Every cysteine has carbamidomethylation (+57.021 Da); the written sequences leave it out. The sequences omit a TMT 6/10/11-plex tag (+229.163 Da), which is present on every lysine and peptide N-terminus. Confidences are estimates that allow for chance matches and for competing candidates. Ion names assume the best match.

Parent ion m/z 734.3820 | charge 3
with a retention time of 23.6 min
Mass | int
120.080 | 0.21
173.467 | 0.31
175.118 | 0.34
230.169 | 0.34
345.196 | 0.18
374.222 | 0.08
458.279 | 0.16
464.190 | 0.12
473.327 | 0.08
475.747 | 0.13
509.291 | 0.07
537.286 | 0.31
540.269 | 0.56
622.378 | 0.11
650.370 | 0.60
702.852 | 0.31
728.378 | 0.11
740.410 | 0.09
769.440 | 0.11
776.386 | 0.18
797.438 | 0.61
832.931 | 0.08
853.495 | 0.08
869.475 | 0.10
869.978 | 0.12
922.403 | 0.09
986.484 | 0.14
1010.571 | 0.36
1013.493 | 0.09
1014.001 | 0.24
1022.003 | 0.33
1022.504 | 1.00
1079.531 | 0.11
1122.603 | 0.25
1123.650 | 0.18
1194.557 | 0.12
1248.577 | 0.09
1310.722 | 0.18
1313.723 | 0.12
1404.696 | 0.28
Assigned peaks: y1 +R = 175.118, y3 +CE = 464.190, y5++ +KE = 475.747, y6 +E = 1079.531, y6++ = 540.269, y7 +D = 1194.557, y9 +PI = 1404.696, y9++ = 702.852, y10++ +F = 776.386, y11++ +L = 832.931, b2 +GS = 374.222, b3 +Y = 537.286, b4 +L = 650.370, b5 +F = 797.438, b8 +PID = 1122.603, b11++ +EKE = 869.475, b13++ +CE = 1014.001, a3 = 509.291, a4 = 622.378, a5 = 769.440, parent-H2O+++ = 728.378, imm F = 120.080, intact tag = 230.169, b11++ M+1 = 869.978
Ranked matches:
1) GSYLFPIDEKECER (0.99)
PTMs: only the fixed ones
Chemical formula: C92[13C]8H155N21[15N]2O30S
Calculated monoisotopic mass: 2200.1240 Da
Precursor error: +0.1 ppm
Explained intensity: 61%
Backbone bonds with an ion: 9 of 13
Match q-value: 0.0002
Protein's organism: Chaetomium thermophilum
Observed mass: 2200.124 Da
Order not fixed by the main ion series: G1-S2, P6-I7, K10-E11, C12-E13
Probable co-eluting peptide: DLPANLLQAQR (2+, m/z 734.42): b2 = 458.279, b5 = 740.410, b6 = 853.495, y9 = 1010.571, y10 = 1123.650

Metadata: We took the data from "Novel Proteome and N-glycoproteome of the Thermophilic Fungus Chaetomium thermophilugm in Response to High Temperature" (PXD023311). Sample source (organism): Thermochaetoides thermophila. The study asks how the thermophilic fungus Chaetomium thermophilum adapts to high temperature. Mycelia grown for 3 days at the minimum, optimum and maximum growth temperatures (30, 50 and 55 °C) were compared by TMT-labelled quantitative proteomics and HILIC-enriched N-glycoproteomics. Proteolytic enzyme: trypsin. Setup: Q Exactive Plus, HCD.